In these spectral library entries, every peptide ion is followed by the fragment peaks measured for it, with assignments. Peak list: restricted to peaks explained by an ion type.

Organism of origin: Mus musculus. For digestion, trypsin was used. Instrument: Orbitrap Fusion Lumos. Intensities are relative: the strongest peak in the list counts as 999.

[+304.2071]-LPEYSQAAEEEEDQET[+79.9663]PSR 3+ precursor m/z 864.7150
(136.076, 414) imm(Y)
(175.119, 141) y1
(201.087, 70) internal AE
(216.098, 94) internal SQ
(227.103, 75) internal PE
(231.097, 36) internal EE-CO
(241.082, 111) internal EE-H2O
(259.092, 67) internal EE
(305.214, 153) tag ion
(341.193, 44) y3-H2O
(342.177, 35) y3-NH3
(359.204, 472) y3
(379.161, 53) internal YSQ
(390.303, 131) a1
(418.298, 888) b1
(442.241, 188) y4-H3PO4
(571.283, 62) y5-H3PO4
(616.400, 44) a3
(644.393, 999) b3
(699.342, 150) y6-H3PO4
(779.461, 52) a4
(807.457, 437) b4
(814.368, 141) y7-H3PO4
(876.478, 249) b5-H2O
(894.488, 255) b5
(943.410, 148) y8-H3PO4
(1004.535, 42) b6-H2O
(1022.547, 84) b6
(1072.453, 174) y9-H3PO4
(1093.584, 266) b7
(1164.622, 65) b8
(1201.495, 164) y10-H3PO4
(1330.536, 136) y11-H3PO4
(1401.575, 173) y12-H3PO4
(1472.607, 83) y13-H3PO4
Match confidence: very high, 99%

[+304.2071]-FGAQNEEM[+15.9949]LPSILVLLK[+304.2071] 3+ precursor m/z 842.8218
(120.080, 95) imm(F)
(157.097, 42) internal PS-CO
(167.081, 172) internal PS-H2O
(185.092, 158) internal PS
(226.082, 67) internal NE-H2O
(227.175, 61) internal IL
(241.081, 50) internal EE-H2O
(244.092, 94) internal NE
(259.092, 56) internal EE
(277.084, 63) internal EM[+15.9949]
(280.165, 216) internal LPS-H2O
(298.175, 234) internal LPS
(305.214, 165) tag ion
(388.117, 90) internal EEM[+15.9949]-H2O
(406.127, 52) internal EEM[+15.9949]
(411.259, 157) internal LPSI
(451.319, 999) y1
(452.281, 159) b1
(509.303, 106) b2
(510.328, 60) internal PSILV
(520.170, 56) internal NEEM[+15.9949]
(552.344, 45) a3
(564.403, 667) y2
(580.340, 322) b3
(677.487, 586) y3
(708.399, 660) b4
(776.555, 293) y4
(822.441, 313) b5
(889.639, 210) y5
(951.484, 640) b6
(1052.529, 72) a7
(1080.526, 705) b7
(1163.562, 125) b8-CH4SO
(1186.806, 138) y8
(1227.561, 896) b8
(1276.648, 87) b9-CH4SO
(1312.646, 87) a9
(1340.645, 451) b9
Match confidence: very high, 99%

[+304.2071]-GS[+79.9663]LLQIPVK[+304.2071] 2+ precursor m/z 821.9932
(305.214, 207) tag ion
(362.236, 59) b1
(431.257, 163) b2-H3PO4
(451.319, 604) y1
(544.341, 177) b3-H3PO4
(550.387, 56) y2
(629.430, 56) y3-H2O
(647.440, 999) y3
(657.425, 144) b4-H3PO4
(755.401, 60) b4
(760.524, 181) y4
(785.483, 370) b5-H3PO4
(883.459, 116) b5
(898.566, 323) b6-H3PO4
(996.542, 84) b6
Match confidence: very high, 99%

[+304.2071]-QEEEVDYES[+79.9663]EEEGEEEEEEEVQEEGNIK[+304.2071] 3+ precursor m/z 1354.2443
(136.075, 85) imm(Y)
(187.071, 94) internal EG
(231.097, 60) internal EE-CO
(240.097, 63) internal QE-H2O
(241.081, 497) internal EE-H2O
(258.108, 90) internal QE
(259.092, 386) internal EE
(298.103, 71) internal EEG-H2O
(305.214, 184) tag ion
(316.114, 81) internal EEG
(357.176, 42) internal EVQ
(370.124, 255) internal EEE-H2O
(388.134, 137) internal EEE
(405.278, 61) a1
(433.272, 238) b1
(451.319, 999) y1
(517.177, 59) internal EEEE
(562.315, 212) b2
(564.403, 314) y2
(678.446, 80) y3
(691.357, 276) b3
(735.467, 483) y4
(792.404, 179) a4
(820.400, 760) b4
(847.488, 42) y5-NH3
(864.509, 291) y5
(891.472, 119) a5
(919.468, 485) b5
(975.542, 43) y6-H2O
(976.531, 44) y6-NH3
(993.552, 324) y6
(1016.484, 64) b6-H2O
(1034.494, 811) b6
(1104.589, 134) y7-NH3
(1121.610, 257) y7
(1197.558, 314) b7
(1220.678, 119) y8
(1298.613, 49) a8
(1326.598, 156) b8
Match confidence: very high, 99%